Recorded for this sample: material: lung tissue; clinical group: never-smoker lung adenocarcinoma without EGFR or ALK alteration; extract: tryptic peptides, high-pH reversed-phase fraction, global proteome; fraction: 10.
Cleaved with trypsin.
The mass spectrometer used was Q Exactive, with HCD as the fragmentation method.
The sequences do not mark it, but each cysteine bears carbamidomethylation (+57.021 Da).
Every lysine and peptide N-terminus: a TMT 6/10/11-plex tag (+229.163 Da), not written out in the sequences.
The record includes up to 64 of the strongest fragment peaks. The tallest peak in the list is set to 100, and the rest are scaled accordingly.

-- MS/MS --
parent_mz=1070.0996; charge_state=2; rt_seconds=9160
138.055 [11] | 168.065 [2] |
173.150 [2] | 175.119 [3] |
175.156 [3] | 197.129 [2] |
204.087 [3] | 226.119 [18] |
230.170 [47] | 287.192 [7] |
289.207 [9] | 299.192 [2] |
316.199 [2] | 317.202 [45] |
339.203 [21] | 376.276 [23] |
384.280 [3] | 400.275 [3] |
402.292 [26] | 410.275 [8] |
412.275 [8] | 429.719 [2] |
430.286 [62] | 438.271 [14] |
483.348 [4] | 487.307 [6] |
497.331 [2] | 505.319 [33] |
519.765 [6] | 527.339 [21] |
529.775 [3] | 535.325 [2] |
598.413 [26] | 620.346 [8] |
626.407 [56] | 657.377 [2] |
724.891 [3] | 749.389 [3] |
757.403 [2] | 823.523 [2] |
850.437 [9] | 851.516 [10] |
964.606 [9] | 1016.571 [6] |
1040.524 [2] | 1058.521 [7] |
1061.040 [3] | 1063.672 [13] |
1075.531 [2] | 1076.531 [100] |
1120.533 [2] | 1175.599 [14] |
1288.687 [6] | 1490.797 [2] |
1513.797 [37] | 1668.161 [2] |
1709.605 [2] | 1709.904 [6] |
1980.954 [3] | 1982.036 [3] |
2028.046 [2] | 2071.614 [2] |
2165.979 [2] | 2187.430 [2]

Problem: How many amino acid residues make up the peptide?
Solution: Number of residues: 15.

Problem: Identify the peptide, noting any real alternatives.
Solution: SLPVPQLVPETEDEK (prob. 99%)

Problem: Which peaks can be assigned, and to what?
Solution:
| m/z | ion |
|---|---|
| 197.129 | int PV |
| 226.119 | int PQ |
| 230.170 | tag ion |
| 289.207 | a1 |
| 317.202 | b1 |
| 339.203 | int PQL |
| 376.276 | y1 |
| 402.292 | a2 |
| 412.275 | b2-H2O |
| 430.286 | b2 |
| 438.271 | int VPQL |
| 487.307 | y2-H2O |
| 505.319 | y2 |
| 527.339 | b3 |
| 535.325 | int PVPQL |
| 598.413 | a4 |
| 620.346 | y3 |
| 626.407 | b4 |
| 749.389 | y4 |
| 757.403 | y11++ |
| 823.523 | a6 |
| 850.437 | y5 |
| 851.516 | b6 |
| 964.606 | b7 |
| 1058.521 | y7-H2O |
| 1063.672 | b8 |
| 1076.531 | y7 |
| 1175.599 | y8 |
| 1288.687 | y9 |
| 1513.797 | y11 |
| 1709.904 | y13 |

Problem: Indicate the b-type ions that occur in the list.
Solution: b1, b2, b3, b4, b6, b7 and b8.

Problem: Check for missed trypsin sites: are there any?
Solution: Count: 0.

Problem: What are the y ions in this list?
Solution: y1, y2, y3, y4, y5, y7, y8, y9, y11 and y13.

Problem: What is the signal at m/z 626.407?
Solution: It is b4 at m/z 626.407: the first 4 residues (SLPV), charge 1+.